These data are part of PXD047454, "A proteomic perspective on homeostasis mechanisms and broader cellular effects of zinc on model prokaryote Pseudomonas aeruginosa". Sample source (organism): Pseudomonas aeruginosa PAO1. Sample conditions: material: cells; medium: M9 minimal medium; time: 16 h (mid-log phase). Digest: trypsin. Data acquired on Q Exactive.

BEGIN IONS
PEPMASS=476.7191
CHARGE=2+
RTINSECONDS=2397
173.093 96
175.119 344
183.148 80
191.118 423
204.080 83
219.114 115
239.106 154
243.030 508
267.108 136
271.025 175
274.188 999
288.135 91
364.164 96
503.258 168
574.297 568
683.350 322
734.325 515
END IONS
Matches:
1. AFC[Carbamidomethyl]AGGDVR, 0.99
PTMs: carbamidomethylation on C3
Molecular formula: C39H61N13O13S
Theoretical neutral mass: 951.4233 Da
Error: +0.4 ppm
Source protein: 3-hydroxyisobutyryl-CoA hydrolase (PA0744, Q9I5I5)
Protein's organism: Pseudomonas aeruginosa
Measured neutral mass: 951.424 Da
Order not shown by the fragments: A1-F2, G5-D7
Interpreted peaks:
274.188 y2
574.297 y6
734.325 y7
191.118 a2
175.119 y1
503.258 y5
219.114 b2